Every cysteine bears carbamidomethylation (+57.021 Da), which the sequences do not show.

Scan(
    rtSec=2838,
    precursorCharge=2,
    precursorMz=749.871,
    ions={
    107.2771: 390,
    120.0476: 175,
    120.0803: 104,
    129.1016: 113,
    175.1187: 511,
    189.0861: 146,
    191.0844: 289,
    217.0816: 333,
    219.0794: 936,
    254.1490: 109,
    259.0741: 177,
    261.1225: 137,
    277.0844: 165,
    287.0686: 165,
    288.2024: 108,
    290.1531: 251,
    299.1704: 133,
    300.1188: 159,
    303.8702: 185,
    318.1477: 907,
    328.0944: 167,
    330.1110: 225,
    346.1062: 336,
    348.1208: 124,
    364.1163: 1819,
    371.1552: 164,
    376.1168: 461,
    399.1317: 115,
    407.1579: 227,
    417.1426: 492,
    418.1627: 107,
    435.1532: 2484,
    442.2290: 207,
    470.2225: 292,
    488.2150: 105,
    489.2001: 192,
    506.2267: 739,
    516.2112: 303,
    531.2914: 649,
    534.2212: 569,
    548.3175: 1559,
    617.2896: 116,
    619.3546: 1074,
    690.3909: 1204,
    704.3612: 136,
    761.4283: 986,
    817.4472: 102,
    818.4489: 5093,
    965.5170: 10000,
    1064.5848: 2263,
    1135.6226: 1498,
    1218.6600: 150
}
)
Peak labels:
120.0803 immonium F
175.1187 y1
189.0861 a2
191.0844 int(M[+15.9949]A-CO)
217.0816 b2
219.0794 int(M[+15.9949]A)
259.0741 int(EM[+15.9949]-H2O)
261.1225 int(PY)
277.0844 int(EM[+15.9949])
288.2024 y2
300.1188 b3-CH4SO
318.1477 int(M[+15.9949]AV)
330.1110 int(EM[+15.9949]A-H2O)
346.1062 b3-H2O
348.1208 int(EM[+15.9949]A)
364.1163 b3
371.1552 b4-CH4SO
407.1579 a4
417.1426 b4-H2O
435.1532 b4
470.2225 b5-CH4SO
506.2267 a5
516.2112 b5-H2O
531.2914 y4-NH3
534.2212 b5
548.3175 y4
617.2896 b6-CH4SO
619.3546 y5
690.3909 y6
761.4283 y7
818.4489 y8
965.5170 y9
1064.5848 y10
1135.6226 y11
1218.6600 y12-CH4SO
Matches:
1) SEM[+15.9949]AVFGAAAPYLR (confidence 99%)
Mods: oxidation on M3; Chemical formula: C67H103N17O20S; Intensity explained: 92%; Backbone bonds with an ion: 11 of 13; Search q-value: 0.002; Taxon: Homo sapiens

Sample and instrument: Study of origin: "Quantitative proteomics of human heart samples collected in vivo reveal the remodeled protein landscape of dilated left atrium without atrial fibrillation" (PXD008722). Sample: Homo sapiens. Sample details: material: right atrium biopsy; clinical group: mitral valve regurgitation; fraction: 11. The sample was digested using trypsin. Acquisition details: instrument Q Exactive, fragmentation HCD.